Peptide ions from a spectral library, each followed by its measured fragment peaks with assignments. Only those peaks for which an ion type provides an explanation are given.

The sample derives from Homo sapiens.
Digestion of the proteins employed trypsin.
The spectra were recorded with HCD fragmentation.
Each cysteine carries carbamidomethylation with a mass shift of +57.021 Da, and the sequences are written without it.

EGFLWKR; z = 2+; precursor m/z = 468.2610
120.081 52 Imm-F
159.077 3 a2
159.091 16 Imm-W
169.061 8 b2-H2O
175.119 38 y1
187.071 12 b2
233.164 6 int. FL-CO
261.160 3 int. FL
286.187 3 y2-NH3
301.692 14 y4 2+
303.214 39 y2
316.129 7 b3-H2O
334.139 11 b3
375.227 13 y5 2+
403.737 17 y6 2+
429.213 5 b4-H2O
459.253 100 p-H2O 2+
472.267 7 y3-NH3
489.293 100 y3
602.377 51 y4
615.294 5 b5-H2O
749.444 11 y5
806.466 10 y6
Match confidence: 0.90